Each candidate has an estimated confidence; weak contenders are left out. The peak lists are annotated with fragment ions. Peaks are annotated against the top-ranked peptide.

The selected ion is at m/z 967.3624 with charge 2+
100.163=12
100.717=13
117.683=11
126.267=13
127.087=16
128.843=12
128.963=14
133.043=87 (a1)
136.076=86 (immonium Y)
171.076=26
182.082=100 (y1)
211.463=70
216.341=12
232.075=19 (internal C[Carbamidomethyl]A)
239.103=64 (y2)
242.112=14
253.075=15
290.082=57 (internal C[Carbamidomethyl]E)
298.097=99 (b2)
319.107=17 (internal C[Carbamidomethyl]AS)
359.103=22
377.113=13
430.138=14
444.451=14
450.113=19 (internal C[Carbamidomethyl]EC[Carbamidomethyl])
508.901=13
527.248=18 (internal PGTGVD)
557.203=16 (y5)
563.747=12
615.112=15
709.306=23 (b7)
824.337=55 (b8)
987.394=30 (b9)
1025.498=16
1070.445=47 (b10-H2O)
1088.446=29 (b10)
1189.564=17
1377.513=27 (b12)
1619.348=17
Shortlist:
1. C[Carbamidomethyl]HPGTGVDYTC[Carbamidomethyl]EC[Carbamidomethyl]ASGY	0.99
Monoisotopic mass: 1932.7077 Da
Observed mass: 1932.710 Da
Order taken from the database: C1-H2, P3-V7, C11-E12, C13-S15

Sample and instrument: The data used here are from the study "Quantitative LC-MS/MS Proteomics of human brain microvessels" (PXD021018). Organism: Homo sapiens. The protein sample was treated with trypsin for digestion. Precursors were fragmented using HCD; instrument: Q Exactive HF.